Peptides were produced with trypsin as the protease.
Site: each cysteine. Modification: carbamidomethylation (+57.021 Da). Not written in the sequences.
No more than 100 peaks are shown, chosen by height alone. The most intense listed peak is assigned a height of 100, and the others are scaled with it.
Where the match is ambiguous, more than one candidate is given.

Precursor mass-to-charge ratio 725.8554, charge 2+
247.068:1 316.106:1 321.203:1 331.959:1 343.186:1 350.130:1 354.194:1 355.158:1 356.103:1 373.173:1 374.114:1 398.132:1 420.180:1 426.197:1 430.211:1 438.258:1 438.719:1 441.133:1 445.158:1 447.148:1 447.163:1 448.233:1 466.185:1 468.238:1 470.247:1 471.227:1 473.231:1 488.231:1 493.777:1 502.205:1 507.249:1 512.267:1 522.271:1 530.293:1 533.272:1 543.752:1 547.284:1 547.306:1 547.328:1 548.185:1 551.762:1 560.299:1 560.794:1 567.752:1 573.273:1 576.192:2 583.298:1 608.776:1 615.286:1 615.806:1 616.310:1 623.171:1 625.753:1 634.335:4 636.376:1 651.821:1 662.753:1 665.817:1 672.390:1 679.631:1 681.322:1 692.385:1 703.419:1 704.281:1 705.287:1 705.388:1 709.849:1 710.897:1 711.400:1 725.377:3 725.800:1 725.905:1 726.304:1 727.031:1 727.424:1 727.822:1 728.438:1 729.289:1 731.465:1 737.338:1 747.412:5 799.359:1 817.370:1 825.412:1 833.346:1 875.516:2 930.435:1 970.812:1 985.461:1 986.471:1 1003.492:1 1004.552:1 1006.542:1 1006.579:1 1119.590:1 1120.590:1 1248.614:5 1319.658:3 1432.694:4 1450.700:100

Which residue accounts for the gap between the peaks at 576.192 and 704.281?
The peaks are 128.089 apart, matching lysine (K) with residue mass 128.095.

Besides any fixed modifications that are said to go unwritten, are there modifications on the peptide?
Negative.

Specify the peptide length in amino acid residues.
It has 13 residues.

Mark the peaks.
  356.10 internal EDE-H2O
  374.11 internal EDE
  438.26 y8++
  447.15 b4
  448.23 y4
  493.78 y9-H2O++
  547.31 y5
  560.30 y10++
  576.19 b5
  608.78 b11-NH3++
  615.81 y11-H2O++
  616.31 y11-NH3++
  634.34 y6
  651.82 y12-NH3++
  704.28 b6
  705.29 b6 isotope
  747.41 y7
  799.36 b7-H2O
  817.37 b7
  875.52 y8
  985.46 b9-H2O
  986.47 b9-H2O isotope
  1004.55 y9
  1119.59 y10
  1120.59 y10 isotope
  1248.61 y11
  1319.66 y12
  1450.70 parent

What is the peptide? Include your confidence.
MAEDEKLSVETAK
Confidence in the match: 99%

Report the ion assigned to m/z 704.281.
m/z 704.281 is identified as b6, representing the first 6 residues (MAEDEK), charge 1+.